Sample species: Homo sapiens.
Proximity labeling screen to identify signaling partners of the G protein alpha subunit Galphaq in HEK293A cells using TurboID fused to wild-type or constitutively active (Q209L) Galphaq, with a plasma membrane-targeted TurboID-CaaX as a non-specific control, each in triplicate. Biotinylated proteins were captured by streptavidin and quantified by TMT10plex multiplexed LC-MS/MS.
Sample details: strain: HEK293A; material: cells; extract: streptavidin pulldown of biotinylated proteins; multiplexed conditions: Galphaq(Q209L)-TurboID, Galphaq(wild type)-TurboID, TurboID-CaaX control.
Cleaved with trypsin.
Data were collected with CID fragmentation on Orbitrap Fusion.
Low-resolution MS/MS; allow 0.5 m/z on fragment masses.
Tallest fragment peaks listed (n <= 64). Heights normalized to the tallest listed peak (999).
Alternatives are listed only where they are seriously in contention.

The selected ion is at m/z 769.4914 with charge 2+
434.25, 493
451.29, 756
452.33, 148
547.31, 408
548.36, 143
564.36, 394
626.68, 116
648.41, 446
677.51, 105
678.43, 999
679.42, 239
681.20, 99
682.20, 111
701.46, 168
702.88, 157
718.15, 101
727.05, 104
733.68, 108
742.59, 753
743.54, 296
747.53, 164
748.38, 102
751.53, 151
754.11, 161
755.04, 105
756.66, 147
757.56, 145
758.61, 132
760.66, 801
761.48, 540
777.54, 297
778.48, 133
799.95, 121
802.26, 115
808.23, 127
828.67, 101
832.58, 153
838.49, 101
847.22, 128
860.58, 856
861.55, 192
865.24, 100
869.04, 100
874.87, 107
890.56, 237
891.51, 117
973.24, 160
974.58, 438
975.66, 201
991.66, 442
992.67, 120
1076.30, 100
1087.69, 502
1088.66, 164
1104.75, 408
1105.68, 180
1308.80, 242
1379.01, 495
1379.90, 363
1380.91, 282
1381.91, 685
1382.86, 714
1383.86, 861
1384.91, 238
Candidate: (tmtpro)-EITLVNLK(tmtpro) (99%)
Chemical formula: C58[13C]14H126N12[15N]4O19; Calculated monoisotopic mass: 1536.9736 Da; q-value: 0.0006; Protein: Tyrosine-protein phosphatase non-receptor type 13 (PTPN13, Q12923); Protein's organism: Homo sapiens; Precursor neutral mass: 1536.968 Da; Stretches of unproven order: none
Fragment assignments: 451.29: y1 +K(tmtpro) | 564.36: y2 +L | 678.43: y3 +N | 777.54: y4 +V | 890.56: y5 +L | 991.66: y6 +T | 1104.75: y7 +I | 434.25: b1 +(tmtpro)-E | 547.31: b2 +I | 648.41: b3 +T | 860.58: b5 +LV | 974.58: b6 +N | 1087.69: b7 +L | 832.58: a5 | 760.66: precursor-H2O++ | 452.33: y1 M+1 | 548.36: b2 M+1 | 679.42: y3 M+1 | 778.48: y4 M+1 | 861.55: b5 M+1 | 891.51: y5 M+1 | 975.66: b6 M+1 | 992.67: y6 M+1 | 1088.66: b7 M+1 | 1105.68: y7 M+1